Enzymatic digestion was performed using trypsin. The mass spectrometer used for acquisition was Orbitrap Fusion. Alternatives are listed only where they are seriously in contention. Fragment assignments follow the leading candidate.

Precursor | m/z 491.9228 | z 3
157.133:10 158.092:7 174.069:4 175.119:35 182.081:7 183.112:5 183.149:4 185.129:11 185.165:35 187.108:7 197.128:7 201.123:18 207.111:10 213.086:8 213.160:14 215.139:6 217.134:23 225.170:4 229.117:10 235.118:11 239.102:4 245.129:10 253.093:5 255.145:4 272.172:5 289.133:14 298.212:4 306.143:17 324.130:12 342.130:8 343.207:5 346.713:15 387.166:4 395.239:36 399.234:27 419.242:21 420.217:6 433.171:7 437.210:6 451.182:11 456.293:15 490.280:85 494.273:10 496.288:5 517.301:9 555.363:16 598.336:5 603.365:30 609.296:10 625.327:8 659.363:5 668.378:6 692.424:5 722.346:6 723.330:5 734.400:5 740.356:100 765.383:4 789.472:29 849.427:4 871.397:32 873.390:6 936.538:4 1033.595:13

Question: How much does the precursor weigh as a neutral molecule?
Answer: 1472.747 Da, from (m/z − 1.00728) × 3.

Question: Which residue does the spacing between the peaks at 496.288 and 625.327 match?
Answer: The gap comes to 129.039. The residue that fits is glutamate (E), residue mass 129.043.

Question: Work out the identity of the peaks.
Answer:
| m/z | ion |
|---|---|
| 175.119 | y1 |
| 419.242 | y3 |
| 490.280 | y4 |
| 603.365 | y5 |
| 734.400 | y6 |
| 849.427 | y7 |
| 399.234 | b3 |
| 496.288 | b4 |
| 625.327 | b5 |
| 740.356 | b6 |
| 871.397 | b7 |
| 158.092 | y1-NH3 |
| 289.133 | y2-NH3 |
| 722.346 | b6-H2O |
| 723.330 | b6-NH3 |
| 157.133 | internal IA-CO |
| 185.129 | internal IA |
| 245.129 | internal MI |
| 298.212 | internal IAL |
| 342.130 | internal PED |

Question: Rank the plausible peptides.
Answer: RIEPEDMIALMR
Match probability: 99%